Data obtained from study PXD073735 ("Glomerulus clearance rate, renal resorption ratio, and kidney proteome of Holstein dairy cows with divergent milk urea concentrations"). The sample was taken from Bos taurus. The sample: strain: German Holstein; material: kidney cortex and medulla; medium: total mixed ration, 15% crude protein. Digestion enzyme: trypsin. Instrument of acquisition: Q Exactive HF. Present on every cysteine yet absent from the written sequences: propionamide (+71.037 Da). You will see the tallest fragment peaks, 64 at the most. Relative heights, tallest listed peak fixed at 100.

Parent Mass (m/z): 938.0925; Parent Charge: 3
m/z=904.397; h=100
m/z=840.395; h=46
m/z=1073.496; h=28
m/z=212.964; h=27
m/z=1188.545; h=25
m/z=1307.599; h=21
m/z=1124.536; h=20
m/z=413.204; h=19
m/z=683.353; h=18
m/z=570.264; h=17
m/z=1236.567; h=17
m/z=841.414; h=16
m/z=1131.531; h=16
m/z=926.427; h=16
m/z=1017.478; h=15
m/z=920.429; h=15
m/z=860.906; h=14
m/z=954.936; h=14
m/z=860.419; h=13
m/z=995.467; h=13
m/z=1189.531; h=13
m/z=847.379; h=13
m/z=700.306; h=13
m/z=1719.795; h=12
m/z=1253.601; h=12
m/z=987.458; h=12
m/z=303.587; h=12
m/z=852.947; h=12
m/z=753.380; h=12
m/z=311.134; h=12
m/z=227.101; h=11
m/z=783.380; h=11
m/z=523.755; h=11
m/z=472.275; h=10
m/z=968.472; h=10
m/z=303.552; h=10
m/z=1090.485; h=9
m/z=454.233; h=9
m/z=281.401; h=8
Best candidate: FGDIHINEFYASTEGNIGFM(ox)NYTR
Chance of being right: 0.99
Also possible: none found
Modified residues: oxidation on M20; Chemical formula: C126H178N32O40S; Monoisotopic mass: 2811.2599 Da; Cleavages seen: 12 of 23; Protein match: long-chain-fatty-acid--CoA ligase (SLC27A2, F1MQP2)
Peaks accounted for:
m/z=904.397; h=100; id=y7
m/z=840.395; h=46; id=y7-CH4SO
m/z=1073.496; h=28; id=b9
m/z=212.964; h=27; id=?
m/z=1188.545; h=25; id=y10
m/z=1307.599; h=21; id=b11
m/z=1124.536; h=20; id=?
m/z=413.204; h=19; id=?
m/z=683.353; h=18; id=b6
m/z=570.264; h=17; id=b5
m/z=1236.567; h=17; id=b10
m/z=841.414; h=16; id=?
m/z=1131.531; h=16; id=y9
m/z=926.427; h=16; id=b8
m/z=1017.478; h=15; id=y8
m/z=920.429; h=15; id=?
m/z=860.906; h=14; id=?
m/z=954.936; h=14; id=b17++
m/z=860.419; h=13; id=?
m/z=995.467; h=13; id=?
m/z=1189.531; h=13; id=?
m/z=847.379; h=13; id=y6
m/z=700.306; h=13; id=y5
m/z=1719.795; h=12; id=?
m/z=1253.601; h=12; id=?
m/z=987.458; h=12; id=?
m/z=303.587; h=12; id=?
m/z=852.947; h=12; id=?
m/z=753.380; h=12; id=?
m/z=311.134; h=12; id=?
m/z=227.101; h=11; id=?
m/z=783.380; h=11; id=y6-CH4SO
m/z=523.755; h=11; id=?
m/z=472.275; h=10; id=?
m/z=968.472; h=10; id=?
m/z=303.552; h=10; id=?
m/z=1090.485; h=9; id=?
m/z=454.233; h=9; id=?
m/z=281.401; h=8; id=?